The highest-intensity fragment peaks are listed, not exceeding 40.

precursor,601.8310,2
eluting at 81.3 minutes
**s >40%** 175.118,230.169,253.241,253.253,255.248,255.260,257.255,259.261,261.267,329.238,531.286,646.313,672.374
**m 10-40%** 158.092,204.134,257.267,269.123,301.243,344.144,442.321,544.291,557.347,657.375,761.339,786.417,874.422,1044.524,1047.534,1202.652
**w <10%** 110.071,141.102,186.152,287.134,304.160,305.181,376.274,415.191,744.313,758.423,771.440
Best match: (tmt)-VLN(deam)DVQER (99%)
Calculated mass: 1201.6506 Da; Protein: RNA helicase (MGAL_10B028600, A0A8B6HFM6); Neutral mass: 1201.647 Da; Order not fixed by the main ion series: none
Ion assignments: y1 (175.12); y2 (304.16); y4 (531.29); y5 (646.31); y6 (761.34); y7 (874.42); b1 (329.24); b2 (442.32); b3 (557.35); b4 (672.37); b5 (771.44); y1-NH3 (158.09); y2-NH3 (287.13); y3-NH3 (415.19); y6-NH3 (744.31); a1 (301.24); p (1202.65); internal LN(deam)D (344.14); whole tag (230.17)

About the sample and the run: Derived from Mytilus galloprovincialis. Experimental condition: material: oocytes; multiplexed conditions: seawater control, DMSO 1.5 M, ethylene glycol 1.5 M, each cryoprotectant with flash freezing or monitored slow freezing; fraction: 1. Cleavage enzyme: trypsin. The data come from LTQ Orbitrap Elite.